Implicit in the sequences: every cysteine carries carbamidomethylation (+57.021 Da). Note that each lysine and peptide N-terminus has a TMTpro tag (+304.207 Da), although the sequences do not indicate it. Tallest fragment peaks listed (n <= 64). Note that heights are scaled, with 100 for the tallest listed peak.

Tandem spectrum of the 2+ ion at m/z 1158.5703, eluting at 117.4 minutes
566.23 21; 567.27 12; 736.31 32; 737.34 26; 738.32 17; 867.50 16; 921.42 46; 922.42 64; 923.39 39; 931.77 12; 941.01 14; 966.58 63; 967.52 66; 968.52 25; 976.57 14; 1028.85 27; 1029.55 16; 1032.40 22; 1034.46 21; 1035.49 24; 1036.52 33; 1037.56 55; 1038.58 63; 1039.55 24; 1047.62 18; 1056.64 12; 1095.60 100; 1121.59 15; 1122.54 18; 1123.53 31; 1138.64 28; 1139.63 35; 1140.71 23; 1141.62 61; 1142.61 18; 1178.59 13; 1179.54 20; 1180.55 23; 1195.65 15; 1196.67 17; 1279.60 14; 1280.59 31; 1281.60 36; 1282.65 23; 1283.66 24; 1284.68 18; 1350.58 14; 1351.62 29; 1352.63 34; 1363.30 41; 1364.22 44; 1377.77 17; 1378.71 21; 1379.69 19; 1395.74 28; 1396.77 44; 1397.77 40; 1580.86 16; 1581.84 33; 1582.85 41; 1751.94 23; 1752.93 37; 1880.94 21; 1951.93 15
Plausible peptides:
1) QAFTDVATGSLGQGLGAACGM [90%]
Elemental formula: C91[13C]7H159N25[15N]2O33S2; Mass error: +2.2 ppm; Share of listed intensity explained: 24%; Protein: Transketolase (Tkt, P50137); Organism: Rattus norvegicus
What each peak is: 566.23 = y6, 736.31 = y8, 867.50 = b5, 921.42 = y10, 966.58 = b6, 1034.46 = y11, 1037.56 = b7, 1121.59 = b8-NH3 or y12, 1138.64 = b8, 1178.59 = y13 or b9-NH3, 1195.65 = b9, 1279.60 = y14, 1350.58 = y15, 1377.77 = b11-H2O, 1378.71 = b11-NH3, 1379.69 = b11-NH3 iso1, 1395.74 = b11, 1580.86 = b13

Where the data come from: The sample material stems from Rattus norvegicus. Sample details: strain: Sprague Dawley; material: supraoptic nucleus (neuronal cell bodies); group: treatments mixed within TMT plex: control and 48 h water deprivation; fraction: 13. For digestion, trypsin was used. Precursors were fragmented using CID; instrument: Orbitrap Fusion Lumos. Fragment masses are of low resolution, good to about 0.5 m/z.